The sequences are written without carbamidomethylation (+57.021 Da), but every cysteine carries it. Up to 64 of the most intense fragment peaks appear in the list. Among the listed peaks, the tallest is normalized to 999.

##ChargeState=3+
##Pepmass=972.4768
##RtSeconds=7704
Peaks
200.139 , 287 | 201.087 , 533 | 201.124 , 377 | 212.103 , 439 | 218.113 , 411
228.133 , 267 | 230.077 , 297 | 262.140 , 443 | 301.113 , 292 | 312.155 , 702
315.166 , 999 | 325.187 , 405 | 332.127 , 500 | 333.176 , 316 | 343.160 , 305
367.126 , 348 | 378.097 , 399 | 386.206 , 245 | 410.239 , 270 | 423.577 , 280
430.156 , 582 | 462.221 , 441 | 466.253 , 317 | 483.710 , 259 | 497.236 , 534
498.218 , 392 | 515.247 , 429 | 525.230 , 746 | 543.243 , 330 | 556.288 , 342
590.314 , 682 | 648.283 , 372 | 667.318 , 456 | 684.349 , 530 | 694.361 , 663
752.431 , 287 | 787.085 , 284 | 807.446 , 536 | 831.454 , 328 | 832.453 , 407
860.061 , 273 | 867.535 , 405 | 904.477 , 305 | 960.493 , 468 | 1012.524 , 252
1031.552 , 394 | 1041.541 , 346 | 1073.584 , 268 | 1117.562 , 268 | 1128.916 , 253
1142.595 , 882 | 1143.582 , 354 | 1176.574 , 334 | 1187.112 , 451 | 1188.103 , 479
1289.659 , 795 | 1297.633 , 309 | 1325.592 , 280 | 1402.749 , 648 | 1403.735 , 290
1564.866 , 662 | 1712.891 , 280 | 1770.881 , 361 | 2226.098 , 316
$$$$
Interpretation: EADNIAAMAELQQQISELEIQKEEGK
ID confidence: probable
Mods: none; Molecular formula: C122H203N33O47S; Mass error: -4.9 ppm; Bonds covered: 11 of 25; Protein: Ecotropic viral integration site 5 (evi5b, A0A8C4GFT8); Protein positions: 689-714; Taxon: Dicentrarchus labrax; Precursor neutral mass: 2914.409 Da; Order not fixed by the main ion series: E1-A2, D3-N4, A6-Q14, S16-E17, I20-Q21, E24-K26
Assigned peaks:
m/z 315.17: y3-H2O
m/z 1142.60: y20-H2O++
m/z 1289.66: y11
m/z 525.23: b5-H2O
m/z 590.31: y5
m/z 1402.75: y12
m/z 430.16: b4
m/z 201.09: b2
m/z 332.13: int MAE
m/z 960.49: y8
m/z 667.32: b7-H2O
m/z 1187.11: y21++
m/z 462.22: y4
m/z 515.25: a5
m/z 1041.54: y18-H2O++
m/z 543.24: b5
m/z 831.45: y7
m/z 333.18: y3
m/z 343.16: int DNI
m/z 301.11: int ADN
m/z 1073.58: y9
m/z 386.21: int QKE

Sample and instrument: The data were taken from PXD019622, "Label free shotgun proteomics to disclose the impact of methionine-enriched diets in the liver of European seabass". The sample originates from Dicentrarchus labrax. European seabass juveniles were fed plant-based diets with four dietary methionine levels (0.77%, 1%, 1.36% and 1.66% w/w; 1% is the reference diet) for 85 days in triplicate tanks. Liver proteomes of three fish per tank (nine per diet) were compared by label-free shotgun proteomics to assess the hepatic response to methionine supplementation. For digestion, trypsin was used. Instrument of acquisition: Q Exactive.